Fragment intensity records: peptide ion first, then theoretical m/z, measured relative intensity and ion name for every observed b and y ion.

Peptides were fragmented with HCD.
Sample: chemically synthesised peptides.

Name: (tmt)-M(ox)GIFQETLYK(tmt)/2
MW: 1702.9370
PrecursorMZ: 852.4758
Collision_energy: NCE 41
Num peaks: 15
376.276 999 y1
377.206 150 b1
434.227 160 b2
539.339 959 y2
547.311 130 b3
652.423 500 y3
694.380 60 b4
753.471 440 y4
882.513 250 y5
951.481 50 b6
1010.572 120 y6
1052.528 20 b7
1157.640 160 y7
1270.724 20 y8
1327.746 90 y9

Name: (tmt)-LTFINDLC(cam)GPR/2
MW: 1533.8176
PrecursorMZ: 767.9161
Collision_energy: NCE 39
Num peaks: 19
175.119 160 y1
272.172 130 y2
329.193 160 y3
343.254 679 b1
444.302 340 b2
489.224 80 y4
591.370 340 b3
602.308 999 y5
704.454 170 b4
717.335 50 y6
818.497 90 b5
831.378 120 y7
933.524 480 b6
944.462 110 y8
1046.608 80 b7
1091.530 140 y9
1192.578 320 y10
1206.639 50 b8
1263.661 30 b9

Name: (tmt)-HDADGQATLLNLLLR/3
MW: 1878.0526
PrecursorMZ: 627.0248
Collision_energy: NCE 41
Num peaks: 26
175.119 549 y1
184.118 100 b1++
241.632 559 b2++
277.150 350 b3++
288.203 190 y2
334.664 949 b4++
363.174 609 b5++
367.229 400 b1
401.287 220 y3
427.204 829 b6++
462.722 240 b7++
482.256 709 b2
513.246 50 b8++
514.371 220 y4
553.293 370 b3
628.414 779 y5
668.320 759 b4
725.342 609 b5
741.498 999 y6
853.400 380 b6
854.582 460 y7
924.437 110 b7
955.630 450 y8
1025.485 40 b8
1026.667 260 y9
1154.726 10 y10

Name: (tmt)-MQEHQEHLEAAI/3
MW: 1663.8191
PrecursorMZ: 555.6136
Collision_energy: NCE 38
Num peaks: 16
132.102 250 y1
203.139 110 y2
361.211 40 b1
378.189 70 b4++
442.218 180 b5++
489.269 60 b2
506.740 450 b6++
575.269 999 b7++
618.312 200 b3
631.811 140 b8++
696.332 240 b9++
731.851 70 b10++
755.371 100 b4
767.370 10 b11++
883.429 80 b5
1012.472 140 b6

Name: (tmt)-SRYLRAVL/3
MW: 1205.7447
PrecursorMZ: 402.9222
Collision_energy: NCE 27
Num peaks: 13
132.102 999 y1
231.170 121 y2
237.155 939 b2++
317.202 272 b1
318.687 91 b3++
367.732 30 y6++
375.229 121 b4++
453.280 61 b5++
458.309 151 y4
488.798 61 b6++
538.332 91 b7++
571.393 212 y5
734.456 303 y6

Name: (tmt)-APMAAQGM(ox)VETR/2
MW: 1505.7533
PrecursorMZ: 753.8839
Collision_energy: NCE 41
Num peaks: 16
175.119 440 y1
276.167 729 y2
301.207 999 b1
398.260 70 b2
405.209 70 y3
454.219 10 y8++
504.278 120 y4
529.301 200 b3
600.338 370 b4
671.375 260 b5
799.433 120 b6
856.455 160 b7
907.430 10 y8
978.467 10 y9
1003.490 10 b8
1206.561 10 y11

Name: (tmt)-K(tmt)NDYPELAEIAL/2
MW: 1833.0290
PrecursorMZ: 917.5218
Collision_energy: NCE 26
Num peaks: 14
203.139 10 y2
603.332 80 b6++
659.874 120 b7++
695.393 220 b8++
759.914 999 b9++
816.456 649 b10++
851.974 410 b11++
855.482 10 y8
979.561 40 b4
1018.546 20 y9
1205.657 10 b6
1318.741 20 b7
1389.778 20 b8
1518.820 20 b9

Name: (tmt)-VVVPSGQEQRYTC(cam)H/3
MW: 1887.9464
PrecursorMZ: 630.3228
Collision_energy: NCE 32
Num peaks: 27
156.077 999 y1
316.107 140 y2
329.239 130 b1
417.155 50 y3
428.307 250 b2
432.693 90 y6++
497.214 30 y7++
527.375 579 b3
561.243 20 y8++
580.218 20 y4
589.754 40 y9++
655.375 130 b10++
681.796 100 y11++
711.460 60 b5
731.331 20 y12++
736.320 30 y5
736.907 60 b11++
768.482 60 b6
787.430 260 b12++
864.378 40 y6
867.446 500 b13++
896.540 40 b7
993.421 60 y7
1025.583 30 b8
1178.501 30 y9
1265.533 30 y10
1362.586 60 y11

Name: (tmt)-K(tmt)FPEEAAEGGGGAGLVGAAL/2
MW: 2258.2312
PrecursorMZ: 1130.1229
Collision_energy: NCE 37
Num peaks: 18
203.139 50 y2
430.266 20 y5
587.428 270 b1
734.497 200 b2
737.901 180 b10++
766.411 250 b11++
794.922 669 b12++
830.441 519 b13++
858.951 999 b14++
915.494 210 b15++
960.592 50 b4
965.028 50 b16++
993.538 40 b17++
1089.635 120 b5
1160.672 100 b6
1231.709 80 b7
1360.751 90 b8
1474.794 20 b10